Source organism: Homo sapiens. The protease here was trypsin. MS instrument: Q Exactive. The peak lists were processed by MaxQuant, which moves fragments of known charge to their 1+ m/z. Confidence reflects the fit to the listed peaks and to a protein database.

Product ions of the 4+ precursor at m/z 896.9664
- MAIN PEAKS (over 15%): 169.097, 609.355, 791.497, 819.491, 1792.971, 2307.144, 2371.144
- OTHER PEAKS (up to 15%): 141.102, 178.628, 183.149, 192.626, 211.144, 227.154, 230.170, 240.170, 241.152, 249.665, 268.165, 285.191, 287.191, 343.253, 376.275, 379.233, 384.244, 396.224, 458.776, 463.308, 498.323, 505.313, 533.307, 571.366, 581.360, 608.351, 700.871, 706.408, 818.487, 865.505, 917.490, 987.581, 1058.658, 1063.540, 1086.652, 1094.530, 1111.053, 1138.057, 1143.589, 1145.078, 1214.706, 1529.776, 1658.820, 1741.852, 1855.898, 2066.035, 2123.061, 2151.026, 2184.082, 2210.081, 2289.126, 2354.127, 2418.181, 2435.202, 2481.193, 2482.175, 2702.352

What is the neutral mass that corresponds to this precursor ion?
First m/z − 1.00728, then × 4: 3583.836 Da.

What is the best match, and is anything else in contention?
(tmt)-GPPQPLPAVQPSGPINM(ox)EETRPEGSYFSK(tmt) (very strong)

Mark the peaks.
int(PA-CO) 141.102, int(PA) 169.097, int(PL-CO) 183.149, int(PL) 211.144, cleaved tag 230.170, int(PAV) 268.165, b1 287.191, y1 376.275, int(PLPA) 379.233, b2 384.244, int(PAVQ) 396.224, y2 463.308, int(PPQPL) 533.307, a4 581.360, b4 609.355, y10++ 700.871, b5 706.408, a6 791.497, b6 819.491, y6 917.490, b8 987.581, a9 1058.658, b9 1086.652, y8 1143.589, b10 1214.706, y11 1529.776, y12 1658.820, y13-CH4SO 1741.852, y14-CH4SO 1855.898, y16-CH4SO 2066.035, y17-CH4SO 2123.061, y18-CH4SO 2210.081, y19-CH4SO 2307.144, y19-NH3 2354.127, y19 2371.144, y20-CH4SO 2435.202, y20-H2O 2481.193, y20-NH3 2482.175, y23-CH4SO 2702.352

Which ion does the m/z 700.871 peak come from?
The signal at m/z 700.871 is annotated y10++: the last 10 residues (TRPEGSYFSK), charge 2+.

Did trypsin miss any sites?
None present.

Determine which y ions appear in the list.
y1, y2, y6, y8, y10, y11, y12 and y19.